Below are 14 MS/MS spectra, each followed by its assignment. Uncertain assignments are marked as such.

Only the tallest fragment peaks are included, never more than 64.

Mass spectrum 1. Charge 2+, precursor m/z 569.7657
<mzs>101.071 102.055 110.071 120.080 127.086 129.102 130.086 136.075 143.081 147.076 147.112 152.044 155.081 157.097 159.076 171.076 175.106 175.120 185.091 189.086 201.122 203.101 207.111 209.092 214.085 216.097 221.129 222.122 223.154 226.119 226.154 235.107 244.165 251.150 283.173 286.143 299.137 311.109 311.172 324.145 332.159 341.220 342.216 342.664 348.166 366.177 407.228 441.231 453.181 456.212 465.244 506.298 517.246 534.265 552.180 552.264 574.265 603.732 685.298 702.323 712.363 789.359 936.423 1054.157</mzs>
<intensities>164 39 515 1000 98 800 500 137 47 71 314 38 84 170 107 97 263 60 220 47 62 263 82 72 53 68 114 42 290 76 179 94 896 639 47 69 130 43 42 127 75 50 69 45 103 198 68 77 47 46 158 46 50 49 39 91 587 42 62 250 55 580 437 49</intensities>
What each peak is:
- y1, 175.120
- y4, 517.246
- y5, 574.265
- y6, 702.323
- y7, 789.359
- y8, 936.423
- b2, 203.101
- y6-NH3, 685.298
- b2-H2O, 185.091
- b3-H2O, 332.159
- a2, 175.106
- imm(Q), 101.071
- imm(F), 120.080
Top hit: TTFSQGNNNR (confidence 0.98)
Precursor error: +0.5 ppm; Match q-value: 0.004; Measured neutral mass: 1137.517 Da; Residues the ladder does not order: none

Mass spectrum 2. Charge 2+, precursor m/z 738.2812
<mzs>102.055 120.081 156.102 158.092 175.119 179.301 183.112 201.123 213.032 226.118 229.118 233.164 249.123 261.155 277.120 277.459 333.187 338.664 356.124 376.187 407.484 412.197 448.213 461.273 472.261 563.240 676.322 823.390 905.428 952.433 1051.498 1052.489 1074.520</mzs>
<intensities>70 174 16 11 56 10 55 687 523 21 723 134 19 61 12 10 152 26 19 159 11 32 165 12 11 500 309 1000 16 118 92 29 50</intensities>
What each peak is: no assignments
Top hit: unknown
Measured neutral mass: 1474.548 Da

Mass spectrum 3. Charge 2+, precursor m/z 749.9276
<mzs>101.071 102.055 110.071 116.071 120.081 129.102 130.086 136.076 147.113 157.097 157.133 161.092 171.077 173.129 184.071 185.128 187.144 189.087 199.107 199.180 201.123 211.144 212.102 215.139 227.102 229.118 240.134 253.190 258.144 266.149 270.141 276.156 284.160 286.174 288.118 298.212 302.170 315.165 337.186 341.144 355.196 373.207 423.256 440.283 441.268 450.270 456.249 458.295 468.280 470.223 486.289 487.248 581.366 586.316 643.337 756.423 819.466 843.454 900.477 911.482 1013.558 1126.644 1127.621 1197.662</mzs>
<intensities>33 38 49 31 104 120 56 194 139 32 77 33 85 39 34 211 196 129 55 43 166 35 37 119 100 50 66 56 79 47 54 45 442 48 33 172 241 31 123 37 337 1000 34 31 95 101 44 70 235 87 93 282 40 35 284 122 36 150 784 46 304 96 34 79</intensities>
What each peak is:
- y1, 147.113
- y8, 900.477
- y9, 1013.558
- y10, 1126.644
- b4, 373.207
- b5, 486.289
- y1-H2O, 129.102
- y1-NH3, 130.086
- y2-NH3, 201.123
- y3-NH3, 302.170
- b4-H2O, 355.196
- b5-H2O, 468.280
- b6-H2O, 581.366
- a5, 458.295
- int(ST-CO), 161.092
- int(ST-H2O), 171.077
- int(TL-CO), 187.144
- int(ST), 189.087
- int(TL), 215.139
- int(ATL), 286.174
- imm(F), 120.081
Top hit: SATLLISFLFSTAK (confidence 0.55); other (confidence 0.45)
Measured neutral mass: 1497.841 Da

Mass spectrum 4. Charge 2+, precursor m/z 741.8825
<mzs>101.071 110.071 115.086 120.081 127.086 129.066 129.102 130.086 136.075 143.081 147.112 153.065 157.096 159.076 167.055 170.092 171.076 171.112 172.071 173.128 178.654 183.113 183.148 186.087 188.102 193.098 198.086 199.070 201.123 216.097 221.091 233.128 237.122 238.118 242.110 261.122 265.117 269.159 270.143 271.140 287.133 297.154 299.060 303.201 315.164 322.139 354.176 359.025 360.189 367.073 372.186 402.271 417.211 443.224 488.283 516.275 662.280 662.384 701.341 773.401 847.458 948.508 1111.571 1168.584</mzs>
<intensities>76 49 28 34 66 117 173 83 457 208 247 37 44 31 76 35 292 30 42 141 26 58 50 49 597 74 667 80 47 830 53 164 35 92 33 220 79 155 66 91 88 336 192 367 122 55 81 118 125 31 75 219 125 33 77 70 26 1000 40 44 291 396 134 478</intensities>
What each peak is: no assignments
Top hit: unknown
Measured neutral mass: 1481.750 Da

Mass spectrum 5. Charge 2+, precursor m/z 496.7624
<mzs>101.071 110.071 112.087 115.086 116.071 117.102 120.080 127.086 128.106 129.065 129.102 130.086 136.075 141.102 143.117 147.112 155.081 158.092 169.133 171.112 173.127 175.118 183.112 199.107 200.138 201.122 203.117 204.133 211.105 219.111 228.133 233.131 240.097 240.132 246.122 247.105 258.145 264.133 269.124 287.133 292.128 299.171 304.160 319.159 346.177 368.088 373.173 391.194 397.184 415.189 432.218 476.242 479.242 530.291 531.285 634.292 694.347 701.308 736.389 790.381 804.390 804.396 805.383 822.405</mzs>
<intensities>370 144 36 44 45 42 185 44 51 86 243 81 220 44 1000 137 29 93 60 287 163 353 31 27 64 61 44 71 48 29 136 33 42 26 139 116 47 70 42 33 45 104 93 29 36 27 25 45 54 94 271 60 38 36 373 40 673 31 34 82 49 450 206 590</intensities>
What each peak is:
- y1, 175.118
- y2, 304.160
- y3, 432.218
- y4, 531.285
- y5, 694.347
- y6, 822.405
- b2, 171.112
- b3, 299.171
- y1-NH3, 158.092
- y2-NH3, 287.133
- y3-NH3, 415.189
- y6-H2O, 804.396
- y6-NH3, 805.383
- a2, 143.117
- int(VQ-CO), 200.138
- int(VQ), 228.133
- int(QY-CO), 264.133
- int(QY), 292.128
- int(VQY), 391.194
- imm(Q), 101.071
- imm(R-NH3), 112.087
- imm(Y), 136.075
Top hit: AVQYVQER (confidence 0.98)
Precursor error: +1.6 ppm; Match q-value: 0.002; Measured neutral mass: 991.510 Da; Residues the ladder does not order: A1-V2

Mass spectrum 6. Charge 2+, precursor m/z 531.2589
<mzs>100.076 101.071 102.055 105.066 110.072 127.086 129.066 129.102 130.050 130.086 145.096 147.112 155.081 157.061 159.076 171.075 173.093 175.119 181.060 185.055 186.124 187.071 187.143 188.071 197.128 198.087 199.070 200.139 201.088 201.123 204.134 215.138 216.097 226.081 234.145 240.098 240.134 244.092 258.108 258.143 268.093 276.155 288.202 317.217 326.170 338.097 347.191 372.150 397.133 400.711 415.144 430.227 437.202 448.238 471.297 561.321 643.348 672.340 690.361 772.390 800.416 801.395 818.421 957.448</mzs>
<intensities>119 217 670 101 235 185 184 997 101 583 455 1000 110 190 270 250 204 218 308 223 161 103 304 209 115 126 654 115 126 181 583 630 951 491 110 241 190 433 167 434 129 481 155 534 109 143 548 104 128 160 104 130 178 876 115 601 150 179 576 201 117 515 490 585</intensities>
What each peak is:
- y1, 147.112
- y2, 276.155
- y3, 347.191
- y4, 448.238
- y5, 561.321
- y6, 690.361
- y7, 818.421
- b2, 244.092
- b3, 372.150
- y1-H2O, 129.102
- y1-NH3, 130.086
- y2-H2O, 258.143
- y4-H2O, 430.227
- y7-H2O, 800.416
- y7-NH3, 801.395
- y7-H2O++, 400.711
- b2-H2O, 226.081
- a2, 216.097
- int(TA-CO), 145.096
- int(TA-H2O), 155.081
- int(TA), 173.093
- int(LT-CO), 187.143
- int(LT-H2O), 197.128
- int(AE), 201.088
- int(LT), 215.138
- int(EQ-H2O), 240.098
- int(EQ), 258.108
- imm(Q), 101.071
- imm(E), 102.055
Top hit: NEQELTAEK (confidence 0.99)
Precursor error: -0.4 ppm; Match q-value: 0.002; Measured neutral mass: 1060.503 Da; Residues the ladder does not order: N1-E2

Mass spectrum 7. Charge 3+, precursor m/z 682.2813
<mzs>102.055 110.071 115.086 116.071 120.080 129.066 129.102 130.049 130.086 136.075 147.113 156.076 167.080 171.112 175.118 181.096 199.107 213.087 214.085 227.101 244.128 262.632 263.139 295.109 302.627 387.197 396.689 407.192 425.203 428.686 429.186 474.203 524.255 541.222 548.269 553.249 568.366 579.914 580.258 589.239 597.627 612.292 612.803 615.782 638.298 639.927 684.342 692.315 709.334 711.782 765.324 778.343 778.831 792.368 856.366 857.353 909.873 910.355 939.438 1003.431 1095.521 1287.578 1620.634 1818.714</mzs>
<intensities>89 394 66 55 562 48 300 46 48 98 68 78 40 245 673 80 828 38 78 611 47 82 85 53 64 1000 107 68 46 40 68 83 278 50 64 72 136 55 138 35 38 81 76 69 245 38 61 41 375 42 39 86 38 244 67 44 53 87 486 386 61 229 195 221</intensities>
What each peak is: no assignments
Top hit: unassigned
Measured neutral mass: 2043.822 Da

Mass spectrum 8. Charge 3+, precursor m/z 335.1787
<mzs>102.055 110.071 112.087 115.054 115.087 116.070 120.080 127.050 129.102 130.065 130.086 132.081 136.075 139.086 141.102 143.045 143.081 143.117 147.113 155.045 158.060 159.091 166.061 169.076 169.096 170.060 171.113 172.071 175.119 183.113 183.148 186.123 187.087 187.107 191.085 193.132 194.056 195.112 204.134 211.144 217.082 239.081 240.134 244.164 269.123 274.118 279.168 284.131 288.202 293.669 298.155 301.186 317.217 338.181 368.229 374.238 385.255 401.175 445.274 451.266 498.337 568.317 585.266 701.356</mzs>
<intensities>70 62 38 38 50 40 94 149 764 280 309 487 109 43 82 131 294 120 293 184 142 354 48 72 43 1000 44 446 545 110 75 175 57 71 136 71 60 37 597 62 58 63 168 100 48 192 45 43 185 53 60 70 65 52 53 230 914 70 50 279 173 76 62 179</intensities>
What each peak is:
- y1, 147.113
- y2, 204.134
- y3, 317.217
- y4, 374.238
- y5, 445.274
- y1-H2O, 129.102
- y1-NH3, 130.086
- y2-H2O, 186.123
- y2-NH3, 187.107
- b2-NH3, 298.155
- imm(E), 102.055
- imm(W), 159.091
Top hit: WKDEAGLGK (confidence 0.95)
Precursor error: +0.8 ppm; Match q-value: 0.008; Measured neutral mass: 1002.514 Da; Residues the ladder does not order: W1-E4

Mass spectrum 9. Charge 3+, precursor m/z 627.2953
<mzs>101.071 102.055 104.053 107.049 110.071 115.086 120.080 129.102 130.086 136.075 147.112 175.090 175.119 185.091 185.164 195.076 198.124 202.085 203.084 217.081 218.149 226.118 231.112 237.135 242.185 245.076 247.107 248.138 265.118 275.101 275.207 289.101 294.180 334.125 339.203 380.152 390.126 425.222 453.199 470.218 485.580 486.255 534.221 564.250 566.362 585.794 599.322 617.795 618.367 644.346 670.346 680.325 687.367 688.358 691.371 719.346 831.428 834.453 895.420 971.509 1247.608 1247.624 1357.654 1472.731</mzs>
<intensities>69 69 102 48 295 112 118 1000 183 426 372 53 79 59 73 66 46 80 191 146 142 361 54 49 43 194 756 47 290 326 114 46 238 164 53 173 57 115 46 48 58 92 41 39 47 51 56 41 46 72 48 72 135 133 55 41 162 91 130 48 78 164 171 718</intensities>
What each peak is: no assignments
Top hit: no peptide assigned
Measured neutral mass: 1878.864 Da

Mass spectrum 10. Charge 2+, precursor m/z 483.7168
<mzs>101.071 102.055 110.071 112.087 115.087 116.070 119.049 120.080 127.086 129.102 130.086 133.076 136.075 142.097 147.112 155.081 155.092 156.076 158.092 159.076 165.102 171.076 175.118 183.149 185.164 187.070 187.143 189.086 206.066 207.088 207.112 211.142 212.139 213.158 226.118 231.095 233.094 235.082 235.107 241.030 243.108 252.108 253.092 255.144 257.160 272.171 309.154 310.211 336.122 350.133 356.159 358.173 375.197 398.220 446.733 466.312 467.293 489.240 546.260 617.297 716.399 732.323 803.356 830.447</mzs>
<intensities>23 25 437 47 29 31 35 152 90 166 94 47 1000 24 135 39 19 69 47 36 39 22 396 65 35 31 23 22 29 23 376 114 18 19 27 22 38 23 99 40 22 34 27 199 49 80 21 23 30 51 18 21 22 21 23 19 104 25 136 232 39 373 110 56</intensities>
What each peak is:
- y1, 175.118
- y3, 375.197
- y4, 489.240
- y5, 546.260
- y6, 617.297
- y6++, 309.154
- y7, 732.323
- y8, 803.356
- b2, 235.107
- b3, 350.133
- y1-NH3, 158.092
- y3-NH3, 358.173
- a2, 207.112
- int(AD-CO), 159.076
- int(AD), 187.070
- int(AGN), 243.108
- imm(E), 102.055
- imm(R-NH3), 112.087
- imm(Y), 136.075
Top hit: YADAGNAER (confidence 0.98)
Precursor error: -1.3 ppm; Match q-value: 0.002; Measured neutral mass: 965.419 Da; Residues the ladder does not order: A7-E8

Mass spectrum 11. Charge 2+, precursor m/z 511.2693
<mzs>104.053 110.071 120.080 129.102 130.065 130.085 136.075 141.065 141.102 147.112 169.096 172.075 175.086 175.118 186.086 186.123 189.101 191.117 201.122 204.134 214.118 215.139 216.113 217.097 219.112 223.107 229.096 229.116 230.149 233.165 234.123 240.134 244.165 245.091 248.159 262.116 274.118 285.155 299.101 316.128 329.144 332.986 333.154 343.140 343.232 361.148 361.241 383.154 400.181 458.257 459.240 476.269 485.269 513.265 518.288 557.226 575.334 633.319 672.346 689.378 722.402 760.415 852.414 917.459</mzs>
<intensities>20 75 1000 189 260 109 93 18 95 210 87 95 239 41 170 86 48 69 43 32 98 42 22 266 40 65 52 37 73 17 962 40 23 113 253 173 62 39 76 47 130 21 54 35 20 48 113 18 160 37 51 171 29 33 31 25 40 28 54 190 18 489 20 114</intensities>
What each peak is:
- y1, 147.112
- y2, 248.159
- y3, 361.241
- y4, 476.269
- y5, 575.334
- y6, 689.378
- y7, 760.415
- b2, 262.116
- b3, 333.154
- y1-H2O, 129.102
- y1-NH3, 130.085
- y2-H2O, 230.149
- y3-H2O, 343.232
- y4-H2O, 458.257
- y4-NH3, 459.240
- y6-NH3, 672.346
- b2-NH3, 245.091
- b3-NH3, 316.128
- a2, 234.123
- int(AN), 186.086
- int(NV-CO), 186.123
- int(FA-CO), 191.117
- int(DI-CO), 201.122
- int(NV), 214.118
- int(IT), 215.139
- int(FA), 219.112
- int(DI), 229.116
- int(ANV), 285.155
- int(NVD), 329.144
- int(ANVD), 400.181
- imm(F), 120.080
Top hit: NFANVDITK (confidence 0.99)
Precursor error: +0.0 ppm; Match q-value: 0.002; Measured neutral mass: 1020.524 Da; Residues the ladder does not order: N1-F2

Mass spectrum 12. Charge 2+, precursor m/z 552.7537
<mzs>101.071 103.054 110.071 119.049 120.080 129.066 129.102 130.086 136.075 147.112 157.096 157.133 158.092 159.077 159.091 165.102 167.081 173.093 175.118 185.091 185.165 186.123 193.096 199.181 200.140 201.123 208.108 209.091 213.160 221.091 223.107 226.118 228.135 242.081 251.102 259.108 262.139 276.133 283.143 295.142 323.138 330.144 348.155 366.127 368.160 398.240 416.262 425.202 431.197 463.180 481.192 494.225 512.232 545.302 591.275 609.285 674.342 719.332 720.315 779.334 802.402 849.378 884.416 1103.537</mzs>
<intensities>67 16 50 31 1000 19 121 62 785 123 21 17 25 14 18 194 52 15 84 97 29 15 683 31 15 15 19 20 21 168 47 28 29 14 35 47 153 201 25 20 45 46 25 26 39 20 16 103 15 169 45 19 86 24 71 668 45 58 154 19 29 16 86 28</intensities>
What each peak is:
- y1, 147.112
- y2, 262.139
- y3, 425.202
- y4, 512.232
- y5, 609.285
- y7, 884.416
- b2, 221.091
- b3, 368.160
- y1-H2O, 129.102
- y1-NH3, 130.086
- y4-H2O, 494.225
- y5-H2O, 591.275
- y6-H2O, 719.332
- y6-NH3, 720.315
- a2, 193.096
- int(PS-CO), 157.096
- int(PS-H2O), 167.081
- int(PS), 185.091
- int(SY-CO), 223.107
- int(QP), 226.118
- int(SY), 251.102
- int(FQ), 276.133
- int(PSY-H2O), 330.144
- int(PSY), 348.155
- int(SYD), 366.127
- int(PSYD), 463.180
- imm(Q), 101.071
- imm(F), 120.080
- imm(Y), 136.075
Top hit: GYFQPSYDK (confidence 0.98)
Precursor error: +0.4 ppm; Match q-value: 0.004; Measured neutral mass: 1103.493 Da; Residues the ladder does not order: G1-Y2

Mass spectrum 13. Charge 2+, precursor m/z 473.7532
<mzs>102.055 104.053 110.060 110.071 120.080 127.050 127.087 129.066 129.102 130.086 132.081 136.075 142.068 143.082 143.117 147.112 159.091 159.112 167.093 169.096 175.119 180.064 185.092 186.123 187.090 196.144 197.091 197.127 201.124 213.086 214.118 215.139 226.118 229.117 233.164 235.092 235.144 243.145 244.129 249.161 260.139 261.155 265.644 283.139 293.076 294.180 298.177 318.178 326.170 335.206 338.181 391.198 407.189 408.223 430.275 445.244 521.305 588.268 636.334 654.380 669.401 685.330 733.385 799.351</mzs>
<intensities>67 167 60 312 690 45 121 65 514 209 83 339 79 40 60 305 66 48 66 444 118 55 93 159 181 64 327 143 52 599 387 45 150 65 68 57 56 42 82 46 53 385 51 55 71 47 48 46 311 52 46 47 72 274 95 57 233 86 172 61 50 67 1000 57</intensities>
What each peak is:
- y1, 147.112
- y2, 261.155
- y3, 408.223
- y4, 521.305
- y5, 636.334
- y6, 733.385
- b2, 214.118
- y1-H2O, 129.102
- y1-NH3, 130.086
- y2-H2O, 243.145
- y2-NH3, 244.129
- y3-NH3, 391.198
- b2-NH3, 197.091
- a2, 186.123
- int(PD-CO), 185.092
- int(DI-CO), 201.124
- int(PD), 213.086
- int(DI), 229.117
- int(PDI), 326.170
- imm(F), 120.080
Top hit: VNPDIFNK (confidence 0.95)
Precursor error: -0.1 ppm; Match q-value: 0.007; Measured neutral mass: 945.492 Da; Residues the ladder does not order: V1-N2

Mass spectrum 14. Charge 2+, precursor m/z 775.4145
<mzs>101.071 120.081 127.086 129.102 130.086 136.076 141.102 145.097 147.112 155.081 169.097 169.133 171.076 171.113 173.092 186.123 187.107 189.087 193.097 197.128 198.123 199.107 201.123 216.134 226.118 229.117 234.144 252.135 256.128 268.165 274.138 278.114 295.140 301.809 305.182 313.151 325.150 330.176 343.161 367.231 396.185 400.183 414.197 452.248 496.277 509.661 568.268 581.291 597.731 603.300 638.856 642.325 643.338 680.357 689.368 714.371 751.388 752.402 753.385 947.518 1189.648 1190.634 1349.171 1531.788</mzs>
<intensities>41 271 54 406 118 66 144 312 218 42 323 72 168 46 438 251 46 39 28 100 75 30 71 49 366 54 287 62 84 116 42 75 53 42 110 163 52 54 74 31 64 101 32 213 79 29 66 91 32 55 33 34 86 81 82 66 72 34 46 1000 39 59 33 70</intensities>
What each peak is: no assignments
Top hit: no reliable match
Measured neutral mass: 1548.814 Da

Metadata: Digestion was done with trypsin. Data were collected on Q Exactive. Where isotope peaks gave a fragment's charge, it was converted to its singly charged m/z.